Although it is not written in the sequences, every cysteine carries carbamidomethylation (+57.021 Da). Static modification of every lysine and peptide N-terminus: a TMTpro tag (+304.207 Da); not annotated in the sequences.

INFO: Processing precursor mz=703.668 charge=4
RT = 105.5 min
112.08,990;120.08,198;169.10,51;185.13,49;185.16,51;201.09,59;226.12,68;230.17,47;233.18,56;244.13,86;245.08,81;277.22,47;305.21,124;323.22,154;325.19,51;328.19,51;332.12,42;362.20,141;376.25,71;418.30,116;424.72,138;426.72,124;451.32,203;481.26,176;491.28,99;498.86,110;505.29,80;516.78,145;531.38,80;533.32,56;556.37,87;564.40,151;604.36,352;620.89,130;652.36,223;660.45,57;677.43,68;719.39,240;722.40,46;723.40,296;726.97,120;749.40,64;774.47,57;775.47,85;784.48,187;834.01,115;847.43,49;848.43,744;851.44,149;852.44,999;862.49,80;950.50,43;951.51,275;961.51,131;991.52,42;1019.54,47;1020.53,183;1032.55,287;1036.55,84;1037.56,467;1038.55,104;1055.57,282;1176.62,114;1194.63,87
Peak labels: y1+ (451.32), y2+ (564.40), y3++ (498.86), y4++ (556.37), y5++ (620.89), y6++ (677.43), y7++ (726.97), y8++ (784.48), y9++ (834.01), b2+ (533.32), b3+ (604.36), b4+ (719.39), b5+ (848.43), b6+ (961.51), b7+ (1032.55), y8-H2O++ (775.47), int LVD (328.19), tag ion (305.21)
Top candidate: DLADELALVDVIEDKLK
Chance of being right: 0.99
Modified residues: only the fixed ones | Molecular formula: C108[13C]21H218N22[15N]6O39 | Monoisotopic mass: 2810.6463 Da | Matched intensity: 32% | Bond coverage: 15 of 16 | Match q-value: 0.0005 | Source protein: L-lactate dehydrogenase A chain (LDHA, P00338) | Precursor neutral mass: 2810.643 Da

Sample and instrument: Source species: Homo sapiens. Digest: trypsin. Fragmentation by HCD; spectra measured on Orbitrap Exploris 480.